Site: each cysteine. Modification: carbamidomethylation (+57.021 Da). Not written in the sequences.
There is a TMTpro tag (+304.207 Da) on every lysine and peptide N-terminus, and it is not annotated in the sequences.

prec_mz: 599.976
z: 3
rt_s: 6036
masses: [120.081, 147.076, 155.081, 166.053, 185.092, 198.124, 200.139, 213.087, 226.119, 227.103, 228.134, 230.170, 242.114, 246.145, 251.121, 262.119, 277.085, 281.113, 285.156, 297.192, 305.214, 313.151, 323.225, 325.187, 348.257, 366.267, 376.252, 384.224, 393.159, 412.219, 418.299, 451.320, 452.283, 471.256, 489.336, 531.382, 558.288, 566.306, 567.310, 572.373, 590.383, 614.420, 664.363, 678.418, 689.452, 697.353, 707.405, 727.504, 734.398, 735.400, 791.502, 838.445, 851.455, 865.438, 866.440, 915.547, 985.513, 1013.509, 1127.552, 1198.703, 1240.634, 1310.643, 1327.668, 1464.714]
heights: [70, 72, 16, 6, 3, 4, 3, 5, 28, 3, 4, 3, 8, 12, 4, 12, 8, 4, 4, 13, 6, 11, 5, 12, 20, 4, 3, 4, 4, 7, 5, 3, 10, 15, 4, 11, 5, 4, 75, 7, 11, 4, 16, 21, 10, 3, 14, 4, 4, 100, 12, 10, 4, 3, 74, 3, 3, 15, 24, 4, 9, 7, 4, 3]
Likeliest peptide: FDPAMFNISPGAVQ
Probability correct: 0.99
Close rivals: none found
Elemental formula: C76[13C]7H125N17[15N]2O23S | Calculated monoisotopic mass: 1796.9092 Da | Bond coverage: 11 of 13 | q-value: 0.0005 | Neutral mass: 1796.906 Da
Annotated peaks: immonium F = 120.08, y1+ = 147.08, internal-PG = 155.08, internal-SP = 185.09, internal-DP = 213.09, internal-PGA = 226.12, y2-H2O+ = 228.13, internal-SPG = 242.11, y2+ = 246.15, internal-FN = 262.12, whole tag = 305.21, internal-SPGA = 313.15, internal-PGAV = 325.19, internal-MFN = 393.16, internal-NISP = 412.22, b1+ = 452.28, y5+ = 471.26, y6+ = 558.29, b2+ = 567.31, b3+ = 664.36, a4+ = 707.41, b4+ = 735.40, a5+ = 838.45, b5+ = 866.44, a6+ = 985.51, b6+ = 1013.51, b7+ = 1127.55, b8+ = 1240.63, b9-NH3+ = 1310.64, b9+ = 1327.67, b11-NH3+ = 1464.71

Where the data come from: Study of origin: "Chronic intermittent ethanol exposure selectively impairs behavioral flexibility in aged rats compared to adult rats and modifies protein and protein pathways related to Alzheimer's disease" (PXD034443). Origin (species): Rattus norvegicus. The digestion used trypsin. Instrument = Q Exactive HF.